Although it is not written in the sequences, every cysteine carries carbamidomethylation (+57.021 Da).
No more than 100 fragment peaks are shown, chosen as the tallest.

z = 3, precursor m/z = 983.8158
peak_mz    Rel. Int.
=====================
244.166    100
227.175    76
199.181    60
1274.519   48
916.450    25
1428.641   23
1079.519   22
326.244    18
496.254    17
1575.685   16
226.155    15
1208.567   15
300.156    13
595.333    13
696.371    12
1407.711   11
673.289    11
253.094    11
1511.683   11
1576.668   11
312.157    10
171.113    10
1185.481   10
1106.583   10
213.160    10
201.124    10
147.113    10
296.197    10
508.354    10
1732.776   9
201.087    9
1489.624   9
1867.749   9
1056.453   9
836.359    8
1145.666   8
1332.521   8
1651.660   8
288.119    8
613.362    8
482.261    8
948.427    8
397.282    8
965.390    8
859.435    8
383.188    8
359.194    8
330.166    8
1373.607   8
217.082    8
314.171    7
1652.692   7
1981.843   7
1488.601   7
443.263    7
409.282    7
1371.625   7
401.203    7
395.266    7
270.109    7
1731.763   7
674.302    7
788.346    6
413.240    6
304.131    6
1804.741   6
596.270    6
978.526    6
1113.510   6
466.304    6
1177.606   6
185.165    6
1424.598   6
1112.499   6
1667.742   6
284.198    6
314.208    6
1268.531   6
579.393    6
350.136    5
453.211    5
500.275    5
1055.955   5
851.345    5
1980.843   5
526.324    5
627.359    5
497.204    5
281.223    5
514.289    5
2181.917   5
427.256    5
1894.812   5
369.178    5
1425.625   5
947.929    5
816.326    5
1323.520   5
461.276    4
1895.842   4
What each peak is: y(1) (147.113), VA internal (171.113), LV-CO internal (185.165), a(2) (199.181), AE internal (201.087), SI internal (201.124), LV internal (213.160), ES internal (217.082), y(2)-H2O (226.155), b(2) (227.175), y(2) (244.166), HD internal (253.094), AES-H2O internal (270.109), LVA internal (284.198), AES internal (288.119), SIL-H2O internal (296.197), VAE internal (300.156), GVM[Oxidation] internal (304.131), ESI-H2O internal (312.157), SIL internal (314.208), b(3) (326.244), ESI internal (330.166), EYG internal (350.136), y(3) (359.194), b(4) (397.282), AESI internal (401.203), LVAE internal (413.240), TVHD internal (453.211), y(4) (496.254), b(5) (526.324), y(10)-NH3(2+) (596.270), b(6) (613.362), y(6) (696.371), y(13)(2+) (788.346), y(7) (859.435), y(8) (916.450), y(16)(2+) (947.929), y(16)(2+) M+1 (948.427), y(18)(2+) (1055.955), y(18)(2+) M+1 (1056.453), y(9) (1079.519), y(19)(2+) (1112.499), y(10) (1208.567), y(11) (1371.625), y(12) (1428.641), y(13)-CH4SO (1511.683), y(13) (1575.685), y(15) (1731.763), y(15) M+1 (1732.776), y(16) (1894.812)
Call: LLVAESILSEYGVM[Oxidation]GYEYGYTVHDPK
How sure: 0.99
Alternatives: none in contention
PTMs: oxidation on M14 | Formula: C135H201N29O43S | Theoretical neutral mass: 2948.4154 Da | Matched intensity: 64% | Cleavages seen: 21 of 25 | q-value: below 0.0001 | From protein: oxoglutarate dehydrogenase (succinyl-transferring) (B9G79_05650, A0A1Z3N6K0) | Protein's organism: Bdellovibrio bacteriovorus | Precursor neutral mass: 2948.426 Da | Order not shown by the fragments: S9-E10, G12-V13, T21-V22

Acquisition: Sample details: organism: Bdellovibrio bacteriovorus; material: cells; extract: whole cell extract; method: Q Exactive, HCD, 120 min gradient. Digestion was done with trypsin. Fragmentation method: HCD.